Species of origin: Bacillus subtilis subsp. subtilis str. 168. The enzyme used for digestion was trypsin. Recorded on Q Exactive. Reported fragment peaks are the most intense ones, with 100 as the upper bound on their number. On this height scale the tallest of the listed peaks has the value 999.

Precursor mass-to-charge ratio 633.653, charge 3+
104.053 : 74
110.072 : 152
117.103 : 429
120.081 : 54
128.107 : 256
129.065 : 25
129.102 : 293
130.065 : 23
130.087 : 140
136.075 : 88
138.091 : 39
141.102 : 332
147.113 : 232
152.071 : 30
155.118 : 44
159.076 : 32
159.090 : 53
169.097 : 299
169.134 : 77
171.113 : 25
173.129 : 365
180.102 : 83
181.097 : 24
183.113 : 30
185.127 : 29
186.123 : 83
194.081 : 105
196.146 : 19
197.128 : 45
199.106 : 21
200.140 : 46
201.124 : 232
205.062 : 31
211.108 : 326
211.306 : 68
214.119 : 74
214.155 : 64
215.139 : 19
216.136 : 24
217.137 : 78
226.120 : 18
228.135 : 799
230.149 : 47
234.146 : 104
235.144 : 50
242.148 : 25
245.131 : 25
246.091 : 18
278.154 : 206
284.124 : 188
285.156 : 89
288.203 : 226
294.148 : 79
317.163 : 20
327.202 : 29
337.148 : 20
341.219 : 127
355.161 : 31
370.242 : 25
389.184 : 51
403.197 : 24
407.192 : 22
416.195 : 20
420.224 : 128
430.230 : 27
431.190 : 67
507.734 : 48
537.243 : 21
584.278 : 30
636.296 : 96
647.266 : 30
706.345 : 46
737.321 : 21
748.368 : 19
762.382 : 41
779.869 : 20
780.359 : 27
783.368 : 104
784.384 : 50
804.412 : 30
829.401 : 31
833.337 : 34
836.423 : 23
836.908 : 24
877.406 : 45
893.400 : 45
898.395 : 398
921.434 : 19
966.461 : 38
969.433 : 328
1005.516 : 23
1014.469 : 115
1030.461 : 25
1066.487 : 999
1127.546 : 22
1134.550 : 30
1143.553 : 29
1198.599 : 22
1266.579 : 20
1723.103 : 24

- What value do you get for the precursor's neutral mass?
  Subtract 1.00728 from the m/z and multiply the result by 3: 1897.937 Da.

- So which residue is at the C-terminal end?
  It is lysine (K).

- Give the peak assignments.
  147.113 = y(1) +K; 278.154 = y(2) +M; 407.192 = y(3) +E; 762.382 = y(7); 877.406 = y(8) +D; 1014.469 = y(9) +H; 507.734 = y(9)^2; 1127.546 = y(10) +L; 1198.599 = y(11) +A; 706.345 = y(14)^2 +GGV; 779.869 = y(15)^2 +M[Oxidation]; 836.423 = y(16)^2 +L; 228.135 = b(2) +VQ; 341.219 = b(3) +L; 129.102 = y(1)-H2O; 130.087 = y(1)-NH3; 389.184 = y(3)-H2O; 804.412 = y(16)-CH4SO^2; 211.108 = b(2)-NH3; 584.278 = b(6)-H2O; 1005.516 = b(10)-NH3; 200.140 = a(2); 214.119 = internal GGV; 285.156 = internal GNI; 104.053 = imm(M); 110.072 = imm(H)

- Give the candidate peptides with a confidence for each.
  #1 VQLM[Oxidation]GGVALHDGNIAEMK (confidence 99%)